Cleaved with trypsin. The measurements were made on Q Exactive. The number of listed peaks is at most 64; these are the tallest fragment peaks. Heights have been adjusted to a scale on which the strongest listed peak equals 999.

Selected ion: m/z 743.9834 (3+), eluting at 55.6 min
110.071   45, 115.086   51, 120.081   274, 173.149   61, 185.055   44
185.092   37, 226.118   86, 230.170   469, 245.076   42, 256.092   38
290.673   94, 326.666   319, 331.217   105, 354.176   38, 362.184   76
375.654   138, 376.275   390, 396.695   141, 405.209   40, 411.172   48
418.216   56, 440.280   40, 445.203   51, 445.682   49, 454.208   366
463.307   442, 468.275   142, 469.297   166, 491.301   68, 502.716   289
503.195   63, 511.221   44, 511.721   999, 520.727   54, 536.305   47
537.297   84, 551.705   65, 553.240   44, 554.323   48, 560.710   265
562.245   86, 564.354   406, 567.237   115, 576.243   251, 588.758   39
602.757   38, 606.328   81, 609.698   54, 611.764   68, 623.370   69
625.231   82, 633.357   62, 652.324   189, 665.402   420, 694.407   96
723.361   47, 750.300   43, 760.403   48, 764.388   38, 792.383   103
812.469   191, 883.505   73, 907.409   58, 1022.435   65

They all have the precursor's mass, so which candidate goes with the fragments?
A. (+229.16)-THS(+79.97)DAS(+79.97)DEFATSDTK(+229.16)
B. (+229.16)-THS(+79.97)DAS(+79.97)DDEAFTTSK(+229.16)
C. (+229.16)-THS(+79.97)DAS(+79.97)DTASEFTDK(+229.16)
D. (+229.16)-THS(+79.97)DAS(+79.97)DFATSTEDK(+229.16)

The peptide is (+229.16)-THS(+79.97)DAS(+79.97)DDEAFTTSK(+229.16) (B). Matched b and y ions: 6 for A, 12 for B, 7 for C and 7 for D.

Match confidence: 0.99
What each peak is: 110.071 imm(H); 120.081 imm(F); 230.170 whole tag; 245.076 DE internal; 326.666 b4-H3PO4++; 331.217 b1+; 362.184 b5-H3PO4++; 375.654 b4++; 376.275 y1+; 411.172 b5++; 440.280 a2+; 445.682 b6-H3PO4++; 463.307 y2+; 468.275 b2+; 503.195 b7-H3PO4++; 537.297 b3-H3PO4+; 560.710 b8-H3PO4++; 564.354 y3+; 609.698 b8++; 625.231 b9-H3PO4++; 652.324 b4-H3PO4+; 665.402 y4+; 723.361 b5-H3PO4+; 750.300 b4+; 812.469 y5+; 883.505 y6+